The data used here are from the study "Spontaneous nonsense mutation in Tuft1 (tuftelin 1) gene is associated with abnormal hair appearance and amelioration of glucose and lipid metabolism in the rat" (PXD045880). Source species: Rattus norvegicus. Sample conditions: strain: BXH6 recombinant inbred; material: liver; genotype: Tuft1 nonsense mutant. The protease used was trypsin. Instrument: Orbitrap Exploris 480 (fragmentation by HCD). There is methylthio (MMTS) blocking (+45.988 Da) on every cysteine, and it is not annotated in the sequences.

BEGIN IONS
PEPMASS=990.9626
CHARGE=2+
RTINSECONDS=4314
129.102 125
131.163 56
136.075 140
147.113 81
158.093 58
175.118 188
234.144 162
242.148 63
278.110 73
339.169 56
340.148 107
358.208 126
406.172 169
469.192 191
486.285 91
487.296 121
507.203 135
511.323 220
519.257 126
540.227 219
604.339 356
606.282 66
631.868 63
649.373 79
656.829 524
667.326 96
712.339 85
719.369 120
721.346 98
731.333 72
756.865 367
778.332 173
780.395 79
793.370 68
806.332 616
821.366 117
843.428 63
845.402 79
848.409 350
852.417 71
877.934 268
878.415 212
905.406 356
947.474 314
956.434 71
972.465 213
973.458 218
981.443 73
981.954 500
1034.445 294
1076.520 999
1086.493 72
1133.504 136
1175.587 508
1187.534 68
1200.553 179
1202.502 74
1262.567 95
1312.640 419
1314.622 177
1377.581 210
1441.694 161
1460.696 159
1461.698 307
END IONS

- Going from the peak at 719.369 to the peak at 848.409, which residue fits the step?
  Observed 129.040, residue mass 129.043, matched to glutamate (E).

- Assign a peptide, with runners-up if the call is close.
  [-17.0265]-QDLEAEHVEVEDTTLNR
Confidence: 99%

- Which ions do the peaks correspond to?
  158.09: y1-NH3; 175.12: y1; 340.15: b3; 469.19: b4; 540.23: b5; 604.34: y5; 656.83: y11++; 712.34: y12-H2O++; 719.37: y6; 721.35: y12++; 756.87: y13++; 778.33: a7; 806.33: b7; 848.41: y7; 877.93: y15++; 905.41: b8; 947.47: y8; 981.95: precursor-H2O++; 1034.45: b9; 1076.52: y9; 1133.50: b10; 1175.59: y10; 1262.57: b11; 1312.64: y11; 1377.58: b12; 1441.69: y12